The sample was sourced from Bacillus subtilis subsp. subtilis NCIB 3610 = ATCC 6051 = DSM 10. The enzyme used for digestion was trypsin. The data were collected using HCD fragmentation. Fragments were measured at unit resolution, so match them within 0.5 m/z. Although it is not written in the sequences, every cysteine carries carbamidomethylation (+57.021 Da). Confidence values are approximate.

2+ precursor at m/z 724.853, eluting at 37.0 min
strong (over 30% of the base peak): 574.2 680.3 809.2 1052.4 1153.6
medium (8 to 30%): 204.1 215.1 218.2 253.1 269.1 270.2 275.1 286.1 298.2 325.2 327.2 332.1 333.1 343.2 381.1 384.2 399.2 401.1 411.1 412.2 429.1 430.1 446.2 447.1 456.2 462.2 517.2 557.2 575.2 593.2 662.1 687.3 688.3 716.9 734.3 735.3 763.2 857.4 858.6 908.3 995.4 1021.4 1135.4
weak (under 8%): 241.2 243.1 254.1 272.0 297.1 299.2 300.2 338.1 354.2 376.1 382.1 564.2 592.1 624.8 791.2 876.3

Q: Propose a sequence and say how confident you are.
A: PGNCYGLIGANGAGK - 99%

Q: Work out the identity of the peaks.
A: 204.1 -> y(2) +GK; 275.1 -> y(3) +A; 332.1 -> y(4) +G; 446.2 -> y(5) +N; 517.2 -> y(6) +A; 574.2 -> y(7) +G; 687.3 -> y(8) +I; 857.4 -> y(10) +GL; 269.1 -> b(3) +PGN; 429.1 -> b(4) +C; 592.1 -> b(5) +Y; 557.2 -> y(7)-NH3; 411.1 -> b(4)-H2O; 241.2 -> a(3); 401.1 -> a(4); 564.2 -> a(5); 734.3 -> a(7)

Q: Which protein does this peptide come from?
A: Uncharacterized ABC transporter ATP-binding protein YkpA (ykpA, O31716), residues 26 to 40.

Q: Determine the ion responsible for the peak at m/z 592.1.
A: m/z 592.1 corresponds to b(5), i.e. the first 5 residues (PGNCY), charge 1+.

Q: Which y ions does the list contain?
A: y2, y3, y4, y5, y6, y7, y8 and y10.